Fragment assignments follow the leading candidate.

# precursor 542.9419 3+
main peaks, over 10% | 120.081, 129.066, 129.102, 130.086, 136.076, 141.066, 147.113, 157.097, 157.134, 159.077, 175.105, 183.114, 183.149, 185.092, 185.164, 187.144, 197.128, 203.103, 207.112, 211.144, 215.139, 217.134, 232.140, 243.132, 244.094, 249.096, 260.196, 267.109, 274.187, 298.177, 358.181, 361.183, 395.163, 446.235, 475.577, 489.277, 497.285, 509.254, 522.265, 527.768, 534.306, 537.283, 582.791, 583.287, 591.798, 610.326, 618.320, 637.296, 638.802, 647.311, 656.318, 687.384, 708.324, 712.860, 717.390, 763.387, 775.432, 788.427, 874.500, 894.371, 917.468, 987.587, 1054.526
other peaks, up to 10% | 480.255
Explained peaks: 232.140 y2 +GR; 361.183 y3 +E; 489.277 y4 +K; 618.320 y5 +E; 717.390 y6 +V; 788.427 y7 +A; 917.468 y8 +E; 1054.526 y9 +H; 527.768 y9²⁺; 591.798 y10²⁺ +Q; 656.318 y11²⁺ +E; 712.860 y12²⁺ +I; 475.577 y12³⁺; 763.387 y13²⁺ +T; 203.103 b2 +TT; 582.791 y10-H2O²⁺; 583.287 y10-NH3²⁺; 647.311 y11-H2O²⁺; 185.092 b2-H2O; 298.177 b3-H2O; 175.105 a2; 187.144 internal TI-CO; 197.128 internal TI-H2O; 215.139 internal TI; 243.132 internal IE; 249.096 internal HE-H2O; 267.109 internal HE
Match: TTIEQHEAVEKEGR
Conf.: almost certain
Alternatives: none
Modifications: none; Calculated mass: 1625.8009 Da; Precursor mass error: +1.8 ppm; Bonds covered: 12 of 13; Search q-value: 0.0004; Source protein: C-type lectin domain-containing protein (LOC127366840, A0A8C4DX03); Observed mass: 1625.804 Da; Termini: one end was not made by the enzyme

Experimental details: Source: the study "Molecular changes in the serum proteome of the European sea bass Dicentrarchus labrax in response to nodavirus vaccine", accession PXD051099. The sample comes from Dicentrarchus labrax. Sample conditions: material: blood serum. Digestion protease: trypsin. Instrument | Orbitrap Exploris 480.